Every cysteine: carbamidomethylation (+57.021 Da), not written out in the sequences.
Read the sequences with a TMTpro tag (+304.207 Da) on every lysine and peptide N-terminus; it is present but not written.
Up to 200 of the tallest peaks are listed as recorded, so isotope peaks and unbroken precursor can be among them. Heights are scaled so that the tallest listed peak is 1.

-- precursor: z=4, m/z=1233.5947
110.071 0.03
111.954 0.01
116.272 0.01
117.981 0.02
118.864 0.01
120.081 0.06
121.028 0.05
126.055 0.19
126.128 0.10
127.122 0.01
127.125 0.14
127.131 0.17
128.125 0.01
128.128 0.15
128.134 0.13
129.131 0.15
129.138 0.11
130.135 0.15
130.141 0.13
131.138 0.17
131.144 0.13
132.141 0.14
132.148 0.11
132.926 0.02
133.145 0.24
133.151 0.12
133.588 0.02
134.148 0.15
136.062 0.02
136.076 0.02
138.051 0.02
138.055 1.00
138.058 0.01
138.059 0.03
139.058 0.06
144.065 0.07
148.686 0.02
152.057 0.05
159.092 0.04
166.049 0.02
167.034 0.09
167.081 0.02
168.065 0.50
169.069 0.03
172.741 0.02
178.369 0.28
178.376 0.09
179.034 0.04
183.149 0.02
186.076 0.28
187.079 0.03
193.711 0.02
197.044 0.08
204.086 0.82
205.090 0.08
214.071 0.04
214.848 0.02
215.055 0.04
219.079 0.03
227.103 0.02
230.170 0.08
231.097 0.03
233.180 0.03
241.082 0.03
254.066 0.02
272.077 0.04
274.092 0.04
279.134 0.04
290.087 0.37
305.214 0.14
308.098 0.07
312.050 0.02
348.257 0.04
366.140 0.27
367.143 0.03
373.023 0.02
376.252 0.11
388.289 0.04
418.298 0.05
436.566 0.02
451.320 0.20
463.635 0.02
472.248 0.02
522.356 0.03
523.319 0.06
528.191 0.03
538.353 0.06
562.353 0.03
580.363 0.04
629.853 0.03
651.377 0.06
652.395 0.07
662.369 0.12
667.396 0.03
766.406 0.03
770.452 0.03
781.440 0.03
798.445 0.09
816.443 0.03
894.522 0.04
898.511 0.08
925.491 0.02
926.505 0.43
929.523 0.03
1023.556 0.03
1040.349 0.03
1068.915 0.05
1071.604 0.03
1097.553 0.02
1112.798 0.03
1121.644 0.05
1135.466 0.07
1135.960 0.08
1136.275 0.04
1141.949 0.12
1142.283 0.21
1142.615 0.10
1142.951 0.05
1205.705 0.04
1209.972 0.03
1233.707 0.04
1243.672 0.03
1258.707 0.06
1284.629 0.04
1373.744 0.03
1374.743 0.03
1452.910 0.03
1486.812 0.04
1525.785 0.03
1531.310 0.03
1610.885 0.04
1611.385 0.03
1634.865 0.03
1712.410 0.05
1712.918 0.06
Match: AFENVTDLQWLILDHNLLENSK carrying about 1711 Da of N-glycan of unsettled composition
Assignment confidence: 90%
Not ruled out: -
Peak assignments:
- 138.055: ox HexNAc fragment
- 204.086: ox HexNAc
- 168.065: ox HexNAc-2H2O
- 186.076: ox HexNAc-H2O
- 366.140: ox HexHexNAc
- 133.145: tag reporter
- 1142.283: Y1+++ isotope
- 451.320: y1+
- 127.131: tag reporter
- 131.138: tag reporter
- 128.128: tag reporter
- 129.131: tag reporter
- 130.135: tag reporter
- 134.148: tag reporter
- 127.125: tag reporter
- 305.214: tag ion
- 132.141: tag reporter
- 130.141: tag reporter
- 131.144: tag reporter
- 128.134: tag reporter
- 1141.949: Y1+++
- 133.151: tag reporter
- 129.138: tag reporter
- 132.148: tag reporter
- 376.252: b1+
- 126.128: tag reporter
- 1142.615: Y1+++ 2nd isotope
- 205.090: ox HexNAc isotope
- 652.395: y3+
- 144.065: ox HexNAc fragment
- 120.081: imm. F
- 139.058: ox HexNAc fragment isotope
- 1712.918: Y1++ isotope
- 1258.707: y8+
- 523.319: b2+
- 538.353: y2+
- 1121.644: y7+
- 1712.410: Y1++
- 1142.951: Y1+++ 3rd isotope
- 894.522: y5+
- 159.092: imm. W
- 1486.812: y10+
- 274.092: ox NeuAc-H2O
- 348.257: a1+
- 1610.885: Y0++
- 1373.744: y9+
- 766.406: b4+
- 367.143: ox HexHexNAc isotope
- 1374.743: y9+ isotope
- 1611.385: Y0++ isotope
- 781.440: y4+
- 169.069: ox HexNAc-2H2O isotope
- 629.853: y8++
- 110.071: imm. H
- 528.191: ox Hex2HexNAc
- 187.079: ox HexNAc-H2O isotope
- 127.122: tag reporter
- 128.125: tag reporter

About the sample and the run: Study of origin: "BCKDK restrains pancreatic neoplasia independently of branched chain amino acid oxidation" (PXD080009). Sample from Mus musculus. Sample conditions: material: pancreas tissue; extract: phosphopeptide enrichment (Fe-NTA). Digested with trypsin. How were the spectra acquired? On Orbitrap Fusion Lumos, using HCD.